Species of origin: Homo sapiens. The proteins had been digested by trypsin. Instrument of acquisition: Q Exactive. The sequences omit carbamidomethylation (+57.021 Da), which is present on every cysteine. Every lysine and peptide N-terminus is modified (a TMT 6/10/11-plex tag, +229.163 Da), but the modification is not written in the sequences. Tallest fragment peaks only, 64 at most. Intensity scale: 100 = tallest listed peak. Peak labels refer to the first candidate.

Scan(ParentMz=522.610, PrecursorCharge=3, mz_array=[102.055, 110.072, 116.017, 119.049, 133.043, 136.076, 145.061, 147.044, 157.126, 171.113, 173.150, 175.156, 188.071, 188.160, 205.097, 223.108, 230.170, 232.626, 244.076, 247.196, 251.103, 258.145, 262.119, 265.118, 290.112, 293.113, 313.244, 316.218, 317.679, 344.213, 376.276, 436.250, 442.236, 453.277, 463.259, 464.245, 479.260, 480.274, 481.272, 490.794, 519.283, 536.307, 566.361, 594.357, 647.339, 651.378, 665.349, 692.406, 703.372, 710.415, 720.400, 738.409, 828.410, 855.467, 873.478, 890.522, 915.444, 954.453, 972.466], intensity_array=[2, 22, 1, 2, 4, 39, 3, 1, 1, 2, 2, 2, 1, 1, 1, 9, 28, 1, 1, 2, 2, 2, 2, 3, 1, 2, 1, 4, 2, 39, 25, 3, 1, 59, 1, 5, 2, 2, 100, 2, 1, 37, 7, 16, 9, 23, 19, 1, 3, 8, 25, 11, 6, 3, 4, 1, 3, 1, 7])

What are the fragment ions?
y1 = 376.28, y2 = 536.31, y3 = 665.35, y4 = 828.41, y5 = 915.44, y6 = 972.47, b1 = 344.21, b2 = 481.27, b3 = 594.36, b4 = 651.38, b5 = 738.41, y2-NH3 = 519.28, y3-H2O = 647.34, y6-H2O = 954.45, b2-H2O = 463.26, b2-NH3 = 464.25, b2-NH3 2+ = 232.63, b4-NH3 2+ = 317.68, b5-H2O = 720.40, b6-H2O 2+ = 442.24, a1 = 316.22, a2 = 453.28, a3 = 566.36, a5 = 710.42, int(GS) = 145.06, int(LG) = 171.11, int(SY-CO) = 223.11, int(SY) = 251.10, int(LGS) = 258.15, int(YE-CO) = 265.12, int(YE) = 293.11, imm E = 102.06, imm H = 110.07, imm C(cam) = 133.04, imm Y = 136.08, intact tag = 230.17

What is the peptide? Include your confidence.
NHLGSYECK
Assignment confidence: 0.99